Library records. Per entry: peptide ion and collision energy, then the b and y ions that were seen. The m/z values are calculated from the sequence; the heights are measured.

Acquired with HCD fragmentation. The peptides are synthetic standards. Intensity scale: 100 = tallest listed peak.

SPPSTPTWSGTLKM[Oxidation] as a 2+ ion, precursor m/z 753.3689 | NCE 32
(166.053,14) = y1
(185.092,100) = b2
(282.145,25) = b3
(294.148,30) = y2
(369.177,11) = b4
(407.232,7) = y3
(470.225,19) = b5
(470.234,19) = y8++
(508.280,5) = y4
(518.760,7) = y9++
(565.301,13) = y5
(569.284,5) = y10++
(652.333,25) = y6
(661.326,18) = y12++
(668.325,1) = b7
(709.853,62) = y13++
(838.413,12) = y7
(854.404,3) = b8
(939.460,6) = y8
(941.436,1) = b9
(1036.513,83) = y9
(1099.505,3) = b11
(1137.561,16) = y10
(1212.589,4) = b12
(1224.593,16) = y11
(1321.646,84) = y12

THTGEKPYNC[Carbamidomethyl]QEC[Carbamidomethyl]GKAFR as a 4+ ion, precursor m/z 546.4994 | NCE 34
(175.119,13) = y1
(239.114,100) = b2
(289.674,4) = y5++
(322.187,13) = y2
(340.162,9) = b3
(369.689,19) = y6++
(376.190,2) = b7++
(393.224,39) = y3
(397.183,2) = b4
(434.211,4) = y7++
(457.722,3) = b8++
(498.240,6) = y8++
(510.559,16) = y12+++
(521.319,6) = y4
(526.226,7) = b5
(553.257,11) = y13+++
(578.255,17) = y9++
(578.341,28) = y5
(594.759,4) = b10++
(596.271,2) = y14+++
(615.279,12) = y15+++
(635.277,28) = y10++
(648.961,55) = y16+++
(654.321,6) = b6
(658.788,4) = b11++
(716.808,21) = y11++
(723.309,3) = b12++
(738.372,31) = y6
(751.373,2) = b7
(765.335,70) = y12++
(829.382,5) = y13++
(867.414,19) = y7
(914.437,2) = b8
(922.414,5) = y15++
(995.473,7) = y8
(1155.503,3) = y9
(1269.546,4) = y10

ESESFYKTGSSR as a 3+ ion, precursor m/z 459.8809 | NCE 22
(136.073,2) = imm(Y)
(175.095,1) = y3++
(175.119,1) = y1
(203.606,1) = y4++
(217.082,6) = b2
(254.130,5) = y5++
(262.151,2) = y2
(318.177,24) = y6++
(349.183,8) = y3
(399.709,70) = y7++
(406.204,30) = y4
(436.195,2) = b7++
(473.243,59) = y8++
(507.252,30) = y5
(516.759,100) = y9++
(581.280,33) = y10++
(624.796,12) = y11++
(635.347,3) = y6
(798.410,2) = y7

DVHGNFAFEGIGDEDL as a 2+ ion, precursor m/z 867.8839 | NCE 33
(132.102,41) = y1
(215.103,4) = b2
(247.129,58) = y2
(352.162,47) = b3
(376.171,8) = y3
(409.183,23) = b4
(444.704,4) = b8++
(491.198,3) = y4
(509.225,6) = b9++
(523.226,49) = b5
(537.736,6) = b10++
(548.220,11) = y5
(661.304,11) = y6
(670.294,65) = b6
(718.325,10) = y7
(741.331,100) = b7
(847.368,4) = y8
(888.400,47) = b8
(1017.442,35) = b9
(1074.464,80) = b10
(1187.548,23) = b11
(1244.569,4) = b12
(1359.596,5) = b13